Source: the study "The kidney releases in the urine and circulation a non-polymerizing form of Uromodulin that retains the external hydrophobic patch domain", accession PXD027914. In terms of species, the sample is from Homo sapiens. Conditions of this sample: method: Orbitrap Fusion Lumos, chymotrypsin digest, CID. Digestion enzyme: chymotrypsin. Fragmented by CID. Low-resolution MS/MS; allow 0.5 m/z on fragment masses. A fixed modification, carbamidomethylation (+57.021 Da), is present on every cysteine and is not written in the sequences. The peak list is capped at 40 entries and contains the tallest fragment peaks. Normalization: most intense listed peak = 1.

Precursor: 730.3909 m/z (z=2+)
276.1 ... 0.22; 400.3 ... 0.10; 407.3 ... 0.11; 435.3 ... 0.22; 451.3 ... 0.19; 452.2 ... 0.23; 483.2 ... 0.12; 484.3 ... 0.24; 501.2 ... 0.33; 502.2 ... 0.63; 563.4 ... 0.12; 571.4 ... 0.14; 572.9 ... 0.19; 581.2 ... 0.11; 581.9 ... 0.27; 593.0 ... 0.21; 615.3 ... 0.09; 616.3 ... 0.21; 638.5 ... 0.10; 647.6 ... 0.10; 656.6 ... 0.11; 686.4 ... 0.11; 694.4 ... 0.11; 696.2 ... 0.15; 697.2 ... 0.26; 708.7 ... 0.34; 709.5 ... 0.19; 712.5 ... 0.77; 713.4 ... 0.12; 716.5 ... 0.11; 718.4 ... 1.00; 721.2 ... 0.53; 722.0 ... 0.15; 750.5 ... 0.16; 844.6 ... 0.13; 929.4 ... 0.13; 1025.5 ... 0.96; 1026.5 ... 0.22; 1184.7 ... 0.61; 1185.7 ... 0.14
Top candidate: VVVHPLAKPGADPC (prob. 0.90)
Modified residues: only the fixed ones
Error: +1.3 ppm
Share of listed intensity explained: 40%
Bonds covered: 5 of 13
From protein: Pro-epidermal growth factor (EGF, P01133)
Location: 732-745
Measured neutral mass: 1458.767 Da
Order not shown by the fragments: P5-A7, P9-D12, P13-C14
Ions assigned: 276.1 = y2; 407.3 = a4; 435.3 = b4; 572.9 = y11-H2O++; 581.9 = y11++; 593.0 = b12++; 616.3 = y6; 716.5 = b7; 721.2 = p-H2O++; 844.6 = b8; 1025.5 = y10; 1026.5 = y10 iso1; 1184.7 = b12; 1185.7 = b12 iso1